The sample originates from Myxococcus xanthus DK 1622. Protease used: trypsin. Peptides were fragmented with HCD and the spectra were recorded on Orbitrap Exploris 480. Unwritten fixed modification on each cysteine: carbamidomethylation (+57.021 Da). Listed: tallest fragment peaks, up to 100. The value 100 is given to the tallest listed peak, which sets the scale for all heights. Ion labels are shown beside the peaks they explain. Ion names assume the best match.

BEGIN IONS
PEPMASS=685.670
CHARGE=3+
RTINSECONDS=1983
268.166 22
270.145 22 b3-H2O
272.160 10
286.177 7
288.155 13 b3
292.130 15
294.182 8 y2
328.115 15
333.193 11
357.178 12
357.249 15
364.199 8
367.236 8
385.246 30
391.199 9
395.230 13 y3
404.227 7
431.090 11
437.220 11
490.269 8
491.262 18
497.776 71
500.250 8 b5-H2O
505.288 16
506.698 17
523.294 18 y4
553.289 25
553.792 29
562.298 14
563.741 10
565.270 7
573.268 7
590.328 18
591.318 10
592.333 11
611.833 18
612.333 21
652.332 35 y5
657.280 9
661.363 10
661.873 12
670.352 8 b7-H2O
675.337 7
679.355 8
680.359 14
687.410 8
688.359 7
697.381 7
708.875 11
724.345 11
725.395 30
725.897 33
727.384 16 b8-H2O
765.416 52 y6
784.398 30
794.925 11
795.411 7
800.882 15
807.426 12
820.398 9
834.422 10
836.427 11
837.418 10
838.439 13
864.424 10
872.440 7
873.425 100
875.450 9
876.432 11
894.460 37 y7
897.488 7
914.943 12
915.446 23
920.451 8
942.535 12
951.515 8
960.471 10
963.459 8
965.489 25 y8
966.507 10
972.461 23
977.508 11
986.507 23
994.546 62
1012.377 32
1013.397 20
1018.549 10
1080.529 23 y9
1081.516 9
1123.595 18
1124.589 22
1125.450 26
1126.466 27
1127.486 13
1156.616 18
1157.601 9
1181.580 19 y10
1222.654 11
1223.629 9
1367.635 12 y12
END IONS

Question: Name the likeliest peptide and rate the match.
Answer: TSVMVGLGETDAELEQTFK
Match probability: 0.99
Other possibilities: n/a
Likely also present: MMGHDLPDDLYGAVVEPLGHVSAASR, 4+, precursor 685.08. Ions: 404.23 y4, 491.26 y5, 590.33 y6, 897.49 y9, 994.55 y10, 1123.60 y11, 1222.65 y12